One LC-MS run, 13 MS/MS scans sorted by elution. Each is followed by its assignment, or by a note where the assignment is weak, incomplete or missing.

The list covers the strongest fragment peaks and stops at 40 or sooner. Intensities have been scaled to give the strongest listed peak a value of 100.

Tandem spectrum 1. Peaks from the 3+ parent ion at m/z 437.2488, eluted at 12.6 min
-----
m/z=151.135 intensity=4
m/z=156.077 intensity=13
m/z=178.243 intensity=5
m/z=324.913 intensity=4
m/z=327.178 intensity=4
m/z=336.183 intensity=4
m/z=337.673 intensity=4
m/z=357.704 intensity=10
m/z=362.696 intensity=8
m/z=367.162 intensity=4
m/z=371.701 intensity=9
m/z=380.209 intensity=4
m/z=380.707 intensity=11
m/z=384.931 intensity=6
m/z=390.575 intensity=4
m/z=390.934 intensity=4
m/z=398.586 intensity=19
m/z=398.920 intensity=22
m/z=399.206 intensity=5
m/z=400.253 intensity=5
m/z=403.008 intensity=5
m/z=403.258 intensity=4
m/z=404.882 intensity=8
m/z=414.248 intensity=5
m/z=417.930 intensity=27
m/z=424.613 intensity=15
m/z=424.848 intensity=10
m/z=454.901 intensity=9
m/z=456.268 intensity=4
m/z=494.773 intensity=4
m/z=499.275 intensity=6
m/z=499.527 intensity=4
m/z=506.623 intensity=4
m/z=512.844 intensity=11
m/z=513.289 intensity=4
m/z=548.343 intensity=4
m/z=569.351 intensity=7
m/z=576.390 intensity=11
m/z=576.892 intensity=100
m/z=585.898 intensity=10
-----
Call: no reliable match

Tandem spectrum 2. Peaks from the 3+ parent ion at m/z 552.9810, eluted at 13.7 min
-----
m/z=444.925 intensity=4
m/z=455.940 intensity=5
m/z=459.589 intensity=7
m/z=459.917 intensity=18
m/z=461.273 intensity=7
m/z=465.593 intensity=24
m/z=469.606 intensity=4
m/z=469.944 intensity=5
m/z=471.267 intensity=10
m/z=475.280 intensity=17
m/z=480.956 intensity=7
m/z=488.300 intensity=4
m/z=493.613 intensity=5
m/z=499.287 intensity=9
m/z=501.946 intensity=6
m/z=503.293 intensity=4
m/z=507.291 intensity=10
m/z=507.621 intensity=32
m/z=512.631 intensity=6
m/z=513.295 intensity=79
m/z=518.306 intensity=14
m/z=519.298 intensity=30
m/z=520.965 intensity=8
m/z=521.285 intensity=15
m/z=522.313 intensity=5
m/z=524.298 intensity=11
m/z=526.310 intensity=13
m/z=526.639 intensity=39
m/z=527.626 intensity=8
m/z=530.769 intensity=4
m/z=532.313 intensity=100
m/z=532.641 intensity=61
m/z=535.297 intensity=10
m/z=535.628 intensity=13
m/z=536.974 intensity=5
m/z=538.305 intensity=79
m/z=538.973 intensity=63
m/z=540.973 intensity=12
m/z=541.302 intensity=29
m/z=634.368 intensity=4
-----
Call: unknown

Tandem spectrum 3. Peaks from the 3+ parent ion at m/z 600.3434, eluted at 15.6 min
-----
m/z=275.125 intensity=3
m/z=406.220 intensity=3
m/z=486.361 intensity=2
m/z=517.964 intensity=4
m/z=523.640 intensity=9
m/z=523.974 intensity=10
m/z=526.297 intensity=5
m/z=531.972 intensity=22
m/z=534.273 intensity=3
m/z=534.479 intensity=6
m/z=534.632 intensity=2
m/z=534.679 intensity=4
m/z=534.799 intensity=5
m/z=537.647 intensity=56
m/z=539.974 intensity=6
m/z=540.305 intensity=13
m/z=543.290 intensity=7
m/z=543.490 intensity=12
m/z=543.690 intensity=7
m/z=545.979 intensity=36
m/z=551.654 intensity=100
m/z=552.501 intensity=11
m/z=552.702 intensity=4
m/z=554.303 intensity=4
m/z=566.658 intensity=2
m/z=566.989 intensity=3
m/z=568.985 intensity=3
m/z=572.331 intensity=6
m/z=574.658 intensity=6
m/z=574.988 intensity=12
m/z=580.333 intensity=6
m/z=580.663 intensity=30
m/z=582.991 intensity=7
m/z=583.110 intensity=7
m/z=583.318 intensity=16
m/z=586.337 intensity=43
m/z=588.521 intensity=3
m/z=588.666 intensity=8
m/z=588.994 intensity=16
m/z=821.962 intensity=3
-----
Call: RGYRPRFRRGPPRQ
Conf.: 0.60
Peak annotations: 554.303 y5, 821.962 y13(2+)

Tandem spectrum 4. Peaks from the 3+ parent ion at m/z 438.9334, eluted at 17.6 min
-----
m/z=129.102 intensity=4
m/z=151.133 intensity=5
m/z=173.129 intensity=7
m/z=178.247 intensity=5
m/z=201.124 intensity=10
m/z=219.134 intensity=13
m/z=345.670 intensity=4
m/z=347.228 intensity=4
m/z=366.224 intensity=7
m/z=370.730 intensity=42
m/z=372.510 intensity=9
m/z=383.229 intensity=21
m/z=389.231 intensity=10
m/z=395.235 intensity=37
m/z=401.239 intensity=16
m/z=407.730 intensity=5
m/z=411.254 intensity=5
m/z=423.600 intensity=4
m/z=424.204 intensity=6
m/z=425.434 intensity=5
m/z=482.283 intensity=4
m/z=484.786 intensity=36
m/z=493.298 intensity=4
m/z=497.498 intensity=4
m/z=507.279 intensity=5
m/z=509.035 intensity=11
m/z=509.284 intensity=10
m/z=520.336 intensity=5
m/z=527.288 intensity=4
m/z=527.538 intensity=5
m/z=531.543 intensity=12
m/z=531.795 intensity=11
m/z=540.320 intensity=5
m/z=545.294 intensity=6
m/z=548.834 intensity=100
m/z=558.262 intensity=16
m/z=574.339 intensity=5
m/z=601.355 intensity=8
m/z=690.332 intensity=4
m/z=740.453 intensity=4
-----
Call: RRIKADVEKSL
Conf.: 0.90
PTMs: none
Monoisotopic mass: 1313.7779 Da
Error: +0.3 ppm
Cleavages seen: 3 of 10
Protein: SWI/SNF-related matrix-associated actin-dependent regulator of chromatin subfamily A member 5 (SMARCA5, O60264)
Species: Homo sapiens
Peak annotations: 201.124 y2-H2O, 219.134 y2, 347.228 y3, 370.730 b6(2+), 484.786 b8(2+), 540.320 b9-NH3(2+), 548.834 b9(2+), 740.453 b6

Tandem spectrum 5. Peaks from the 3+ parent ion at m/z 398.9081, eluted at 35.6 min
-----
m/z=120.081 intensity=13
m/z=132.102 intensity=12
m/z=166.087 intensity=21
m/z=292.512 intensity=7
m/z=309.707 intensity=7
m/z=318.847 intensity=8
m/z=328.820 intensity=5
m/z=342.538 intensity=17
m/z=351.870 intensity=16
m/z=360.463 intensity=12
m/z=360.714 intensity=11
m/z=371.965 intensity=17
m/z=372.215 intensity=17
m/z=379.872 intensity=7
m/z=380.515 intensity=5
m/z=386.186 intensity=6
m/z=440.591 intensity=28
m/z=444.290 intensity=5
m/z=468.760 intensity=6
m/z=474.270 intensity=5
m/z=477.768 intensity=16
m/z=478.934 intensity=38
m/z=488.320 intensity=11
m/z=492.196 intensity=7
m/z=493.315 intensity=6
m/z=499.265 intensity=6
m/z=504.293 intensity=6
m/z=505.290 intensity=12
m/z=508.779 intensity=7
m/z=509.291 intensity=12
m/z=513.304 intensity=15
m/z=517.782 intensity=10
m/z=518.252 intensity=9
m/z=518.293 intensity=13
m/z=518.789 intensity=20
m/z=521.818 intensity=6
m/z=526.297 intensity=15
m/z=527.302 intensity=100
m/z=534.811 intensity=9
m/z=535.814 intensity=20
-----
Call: LRPGPWTVRL
Conf.: 0.40
Peak annotations: 132.102 y1, 488.320 y4, 504.293 b5-NH3

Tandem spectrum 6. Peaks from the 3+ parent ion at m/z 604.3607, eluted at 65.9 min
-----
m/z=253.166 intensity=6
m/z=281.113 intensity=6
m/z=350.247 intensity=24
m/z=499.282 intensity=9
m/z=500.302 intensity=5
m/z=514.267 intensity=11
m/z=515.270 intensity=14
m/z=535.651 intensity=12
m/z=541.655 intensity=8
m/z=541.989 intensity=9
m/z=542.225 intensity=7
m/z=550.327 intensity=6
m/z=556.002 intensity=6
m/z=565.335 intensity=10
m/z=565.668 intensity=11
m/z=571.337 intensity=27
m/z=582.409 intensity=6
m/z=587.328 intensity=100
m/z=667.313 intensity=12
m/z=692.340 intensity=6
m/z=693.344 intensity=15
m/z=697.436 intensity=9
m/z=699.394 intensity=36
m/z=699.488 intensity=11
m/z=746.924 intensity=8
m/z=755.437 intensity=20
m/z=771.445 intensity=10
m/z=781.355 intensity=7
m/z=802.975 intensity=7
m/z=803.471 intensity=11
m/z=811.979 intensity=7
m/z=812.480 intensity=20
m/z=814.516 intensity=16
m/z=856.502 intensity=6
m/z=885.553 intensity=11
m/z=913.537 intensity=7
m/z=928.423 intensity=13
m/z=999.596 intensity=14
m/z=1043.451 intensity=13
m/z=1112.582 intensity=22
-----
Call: LRFPGQLNADLRKLAV
Conf.: 0.99
PTMs: none
Monoisotopic mass: 1810.0577 Da
Error: +1.4 ppm
Cleavages seen: 9 of 15
Peak annotations: 253.166 b2-NH3, 350.247 y6(2+), 499.282 b9(2+), 500.302 y9(2+), 571.337 b5, 699.394 b6, 699.488 y6, 746.924 b13-NH3(2+), 755.437 b13(2+), 771.445 y14(2+), 802.975 b14-H2O(2+), 803.471 b14-NH3(2+), 811.979 b14(2+), 812.480 b7, 814.516 y7, 885.553 y8, 999.596 y9, 1112.582 b10
Likely also present: KYM(+15.99)DINFDF [z=2] - 281.113 y2, 542.225 y4, 667.313 b5, 781.355 b6, 928.423 b7, 1043.451 b8

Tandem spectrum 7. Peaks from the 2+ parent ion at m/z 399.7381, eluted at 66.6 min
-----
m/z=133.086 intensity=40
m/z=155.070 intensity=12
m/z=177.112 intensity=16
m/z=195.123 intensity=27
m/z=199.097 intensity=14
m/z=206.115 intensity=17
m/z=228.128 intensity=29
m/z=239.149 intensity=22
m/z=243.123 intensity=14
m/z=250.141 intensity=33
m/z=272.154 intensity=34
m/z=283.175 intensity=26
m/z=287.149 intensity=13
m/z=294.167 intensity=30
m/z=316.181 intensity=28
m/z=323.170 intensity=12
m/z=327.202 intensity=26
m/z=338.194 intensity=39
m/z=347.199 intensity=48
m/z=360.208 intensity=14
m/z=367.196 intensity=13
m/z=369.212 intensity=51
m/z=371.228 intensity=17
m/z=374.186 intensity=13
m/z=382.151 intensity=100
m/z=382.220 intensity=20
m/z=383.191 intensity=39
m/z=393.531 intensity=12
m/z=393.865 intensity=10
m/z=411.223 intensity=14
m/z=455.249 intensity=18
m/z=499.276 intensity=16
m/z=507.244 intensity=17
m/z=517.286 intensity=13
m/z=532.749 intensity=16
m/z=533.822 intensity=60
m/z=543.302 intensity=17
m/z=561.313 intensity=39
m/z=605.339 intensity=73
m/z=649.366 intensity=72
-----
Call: none found

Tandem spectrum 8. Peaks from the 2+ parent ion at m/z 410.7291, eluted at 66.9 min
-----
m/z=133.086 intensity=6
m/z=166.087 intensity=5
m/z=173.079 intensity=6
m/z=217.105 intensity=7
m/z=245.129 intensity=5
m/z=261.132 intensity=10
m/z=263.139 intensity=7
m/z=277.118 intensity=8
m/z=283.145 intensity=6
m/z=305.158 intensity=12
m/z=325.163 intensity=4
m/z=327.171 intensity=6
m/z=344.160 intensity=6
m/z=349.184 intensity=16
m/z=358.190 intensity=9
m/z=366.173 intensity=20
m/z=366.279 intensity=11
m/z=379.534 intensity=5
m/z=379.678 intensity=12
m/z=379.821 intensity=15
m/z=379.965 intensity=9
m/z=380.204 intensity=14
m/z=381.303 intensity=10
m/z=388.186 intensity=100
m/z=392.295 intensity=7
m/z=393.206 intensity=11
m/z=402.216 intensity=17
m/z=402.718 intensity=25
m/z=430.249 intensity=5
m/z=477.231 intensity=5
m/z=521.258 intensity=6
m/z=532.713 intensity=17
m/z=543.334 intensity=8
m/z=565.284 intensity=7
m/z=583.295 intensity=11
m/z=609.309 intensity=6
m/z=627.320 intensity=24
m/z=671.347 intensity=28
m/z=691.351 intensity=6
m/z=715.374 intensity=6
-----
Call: none found

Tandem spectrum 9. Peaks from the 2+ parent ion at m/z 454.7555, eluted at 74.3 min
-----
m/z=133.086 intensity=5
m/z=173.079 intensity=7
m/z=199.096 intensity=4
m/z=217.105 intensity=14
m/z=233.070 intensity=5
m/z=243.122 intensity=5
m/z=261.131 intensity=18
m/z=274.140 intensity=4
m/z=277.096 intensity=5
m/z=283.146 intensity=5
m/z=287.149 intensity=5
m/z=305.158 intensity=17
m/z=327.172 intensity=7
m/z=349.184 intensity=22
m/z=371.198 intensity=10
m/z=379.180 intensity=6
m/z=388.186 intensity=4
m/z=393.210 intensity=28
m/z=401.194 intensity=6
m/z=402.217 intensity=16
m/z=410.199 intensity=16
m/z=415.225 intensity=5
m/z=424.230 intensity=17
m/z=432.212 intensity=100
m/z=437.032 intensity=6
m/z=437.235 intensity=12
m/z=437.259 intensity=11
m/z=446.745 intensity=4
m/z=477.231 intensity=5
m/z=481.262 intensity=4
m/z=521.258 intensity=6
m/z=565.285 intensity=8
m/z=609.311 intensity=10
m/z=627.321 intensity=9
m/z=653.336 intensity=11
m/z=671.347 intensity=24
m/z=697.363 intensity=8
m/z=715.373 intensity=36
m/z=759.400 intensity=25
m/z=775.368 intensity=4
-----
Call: unknown

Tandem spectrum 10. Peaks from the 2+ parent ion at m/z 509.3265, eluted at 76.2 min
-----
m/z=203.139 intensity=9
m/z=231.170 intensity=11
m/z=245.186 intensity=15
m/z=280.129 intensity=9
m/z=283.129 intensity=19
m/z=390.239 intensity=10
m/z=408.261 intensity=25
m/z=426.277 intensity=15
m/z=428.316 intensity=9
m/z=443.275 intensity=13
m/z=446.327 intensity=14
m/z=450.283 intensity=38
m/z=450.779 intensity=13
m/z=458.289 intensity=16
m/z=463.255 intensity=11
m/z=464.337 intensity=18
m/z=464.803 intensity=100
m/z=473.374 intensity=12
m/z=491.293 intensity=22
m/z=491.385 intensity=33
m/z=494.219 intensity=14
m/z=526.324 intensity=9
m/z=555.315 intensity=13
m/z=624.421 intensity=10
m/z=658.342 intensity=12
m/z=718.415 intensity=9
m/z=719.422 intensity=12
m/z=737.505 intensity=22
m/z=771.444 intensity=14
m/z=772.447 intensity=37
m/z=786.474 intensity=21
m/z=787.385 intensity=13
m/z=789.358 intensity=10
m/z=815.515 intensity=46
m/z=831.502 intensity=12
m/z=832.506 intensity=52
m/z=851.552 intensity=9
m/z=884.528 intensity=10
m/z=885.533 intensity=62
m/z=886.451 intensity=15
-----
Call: none found

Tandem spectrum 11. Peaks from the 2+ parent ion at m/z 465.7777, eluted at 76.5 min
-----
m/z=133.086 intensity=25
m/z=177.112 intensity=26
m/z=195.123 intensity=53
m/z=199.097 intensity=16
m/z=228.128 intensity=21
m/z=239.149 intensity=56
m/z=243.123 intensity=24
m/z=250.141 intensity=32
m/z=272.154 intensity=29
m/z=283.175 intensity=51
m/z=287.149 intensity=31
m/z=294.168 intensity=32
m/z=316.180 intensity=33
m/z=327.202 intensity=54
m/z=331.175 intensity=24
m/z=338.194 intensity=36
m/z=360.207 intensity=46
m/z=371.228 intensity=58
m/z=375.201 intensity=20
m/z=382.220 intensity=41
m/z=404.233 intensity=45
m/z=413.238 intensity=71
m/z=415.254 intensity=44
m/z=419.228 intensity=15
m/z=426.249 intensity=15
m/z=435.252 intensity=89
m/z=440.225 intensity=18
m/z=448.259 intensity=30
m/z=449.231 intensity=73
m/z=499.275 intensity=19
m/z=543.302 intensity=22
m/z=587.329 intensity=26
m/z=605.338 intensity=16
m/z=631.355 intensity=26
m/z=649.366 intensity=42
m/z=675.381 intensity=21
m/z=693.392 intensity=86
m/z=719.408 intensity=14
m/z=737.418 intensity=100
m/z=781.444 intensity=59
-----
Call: unknown

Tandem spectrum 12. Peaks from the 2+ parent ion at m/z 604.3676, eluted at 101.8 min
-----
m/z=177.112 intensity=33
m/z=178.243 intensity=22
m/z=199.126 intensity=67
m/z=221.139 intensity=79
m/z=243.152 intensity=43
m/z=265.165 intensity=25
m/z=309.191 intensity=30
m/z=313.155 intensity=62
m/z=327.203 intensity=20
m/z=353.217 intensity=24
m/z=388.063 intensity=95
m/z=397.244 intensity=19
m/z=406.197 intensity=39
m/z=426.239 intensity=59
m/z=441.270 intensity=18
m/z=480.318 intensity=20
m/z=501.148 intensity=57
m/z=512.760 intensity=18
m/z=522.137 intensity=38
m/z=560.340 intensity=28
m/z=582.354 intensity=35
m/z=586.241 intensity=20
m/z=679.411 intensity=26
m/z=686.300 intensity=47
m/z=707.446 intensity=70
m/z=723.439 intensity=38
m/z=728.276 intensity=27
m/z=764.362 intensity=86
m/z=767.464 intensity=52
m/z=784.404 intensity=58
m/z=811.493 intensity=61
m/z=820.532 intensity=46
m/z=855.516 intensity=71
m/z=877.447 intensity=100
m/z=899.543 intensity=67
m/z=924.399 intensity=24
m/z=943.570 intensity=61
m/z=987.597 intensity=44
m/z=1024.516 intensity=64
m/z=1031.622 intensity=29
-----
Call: none found

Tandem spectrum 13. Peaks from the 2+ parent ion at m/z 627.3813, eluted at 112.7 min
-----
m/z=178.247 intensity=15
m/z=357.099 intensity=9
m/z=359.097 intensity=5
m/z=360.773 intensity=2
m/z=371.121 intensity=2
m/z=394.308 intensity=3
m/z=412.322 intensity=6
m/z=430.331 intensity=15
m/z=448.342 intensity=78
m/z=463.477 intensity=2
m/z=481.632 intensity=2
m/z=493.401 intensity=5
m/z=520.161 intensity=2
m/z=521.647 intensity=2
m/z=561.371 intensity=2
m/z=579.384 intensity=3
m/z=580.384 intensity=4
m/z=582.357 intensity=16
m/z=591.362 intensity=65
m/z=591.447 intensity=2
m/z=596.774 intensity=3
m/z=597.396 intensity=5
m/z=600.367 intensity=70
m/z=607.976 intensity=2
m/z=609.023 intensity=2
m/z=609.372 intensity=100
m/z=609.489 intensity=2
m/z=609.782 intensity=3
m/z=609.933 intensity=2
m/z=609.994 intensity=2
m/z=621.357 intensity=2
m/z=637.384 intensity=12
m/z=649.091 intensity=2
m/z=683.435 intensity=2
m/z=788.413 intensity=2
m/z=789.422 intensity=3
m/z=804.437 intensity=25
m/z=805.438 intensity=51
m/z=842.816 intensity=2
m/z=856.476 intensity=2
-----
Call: unknown

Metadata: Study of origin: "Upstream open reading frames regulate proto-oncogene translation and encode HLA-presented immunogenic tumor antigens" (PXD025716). The biological source of the sample is Homo sapiens. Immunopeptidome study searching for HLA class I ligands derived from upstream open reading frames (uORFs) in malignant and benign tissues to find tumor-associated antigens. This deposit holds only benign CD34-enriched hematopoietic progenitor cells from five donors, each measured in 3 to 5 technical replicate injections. Experimental condition: material: CD34-enriched hematopoietic progenitor cells from mobilized blood; clinical group: benign (no hematological malignancy); extract: HLA class I peptides (W6/32 immunoaffinity); method: nano-LC-MS/MS, Orbitrap Fusion Lumos, CID, positive. No protease was added before measurement. How were the ions fragmented? By CID.